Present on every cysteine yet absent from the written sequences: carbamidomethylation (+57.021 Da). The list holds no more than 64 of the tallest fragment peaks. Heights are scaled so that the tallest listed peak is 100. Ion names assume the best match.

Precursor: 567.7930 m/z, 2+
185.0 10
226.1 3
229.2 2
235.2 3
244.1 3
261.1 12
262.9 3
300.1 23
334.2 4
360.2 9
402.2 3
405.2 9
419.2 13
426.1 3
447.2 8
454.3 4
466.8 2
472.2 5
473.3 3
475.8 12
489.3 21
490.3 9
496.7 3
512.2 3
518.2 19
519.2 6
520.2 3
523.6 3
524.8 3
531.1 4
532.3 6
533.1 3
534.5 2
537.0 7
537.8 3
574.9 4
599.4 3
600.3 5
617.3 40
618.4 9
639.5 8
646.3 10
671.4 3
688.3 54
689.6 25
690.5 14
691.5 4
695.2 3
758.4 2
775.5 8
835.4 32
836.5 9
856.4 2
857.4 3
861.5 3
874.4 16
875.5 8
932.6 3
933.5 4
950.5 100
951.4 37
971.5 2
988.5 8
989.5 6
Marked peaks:
261.1 y2
360.2 y3
489.3 y4
617.3 y5
688.3 y6
835.4 y7
950.5 y8
475.8 y8^2+
532.3 y9^2+
185.0 b2
300.1 b3
447.2 b4
518.2 b5
646.3 b6
775.5 b7
874.4 b8
988.5 b9
244.1 y2-17
472.2 y4-17
599.4 y5-18
600.3 y5-17
671.4 y6-17
758.4 b7-17
856.4 b8-18
857.4 b8-17
971.5 b9-17
419.2 a4
490.3 y4 M+1
519.2 b5 M+1
618.4 y5 M+1
836.5 y7 M+1
875.5 b8 M+1
951.4 y8 M+1
989.5 b9 M+1
Sequence: AIDFAQEVNK (0.99)
Chemical formula: C50H79N13O17; Calculated mass: 1133.5717 Da; Error: -0.2 ppm; Explained intensity: 78%; Cleavages seen: 9 of 9; Source protein: Uncharacterized protein (mhp107, Q601U4); Location: 214-223; Precursor neutral mass: 1133.571 Da; Order taken from the database: none

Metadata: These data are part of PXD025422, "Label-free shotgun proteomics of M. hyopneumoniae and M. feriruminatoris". Organisms in this study: Mesomycoplasma hyopneumoniae 232 and Mycoplasma feriruminatoris. Recorded for this sample: strain: 232; material: cells; medium: Hayflick medium without glucose with 0.5% sodium pyruvate; time: 48 h growth. Digestion enzyme: trypsin. MS/MS on LTQ Orbitrap Velos, fragmentation by CID. Fragments were measured at unit resolution, so match them within 0.5 m/z.